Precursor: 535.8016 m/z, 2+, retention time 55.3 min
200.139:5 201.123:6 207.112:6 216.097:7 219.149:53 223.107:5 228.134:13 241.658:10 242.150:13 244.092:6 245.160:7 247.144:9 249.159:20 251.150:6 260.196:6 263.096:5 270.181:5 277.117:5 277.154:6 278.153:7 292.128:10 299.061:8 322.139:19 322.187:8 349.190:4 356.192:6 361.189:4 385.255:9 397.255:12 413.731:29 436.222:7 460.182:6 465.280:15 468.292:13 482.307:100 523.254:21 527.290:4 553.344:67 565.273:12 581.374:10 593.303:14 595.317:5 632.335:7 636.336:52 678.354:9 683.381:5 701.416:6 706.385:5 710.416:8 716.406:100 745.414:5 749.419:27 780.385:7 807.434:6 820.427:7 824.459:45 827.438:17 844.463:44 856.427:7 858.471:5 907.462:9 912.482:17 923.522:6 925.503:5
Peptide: FVNEIAHLK
Estimated confidence: 99%
Calculated mass: 1069.5920 Da | Intensity explained: 19%
Ion assignments: 219.149 = a2 | 247.144 = b2 | 260.196 = y2 | 361.189 = b3 | 397.255 = y3 | 468.292 = y4 | 527.290 = prec-NH3²⁺ | 581.374 = y5 | 710.416 = y6 | 807.434 = y7-NH3 | 824.459 = y7 | 907.462 = b8-NH3 | 923.522 = y8

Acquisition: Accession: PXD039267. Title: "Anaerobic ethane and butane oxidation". The sample: organism: enrichment culture dominated by Candidatus Alkanivorans nitratireducens; material: enrichment culture cells; treatment: butane and nitrate; time: Phase 2 (nitrite reduction after nitrate depletion); setting: anaerobic bioreactor. The digesting enzyme was trypsin. MS2 spectra: HCD, acquired on Q Exactive.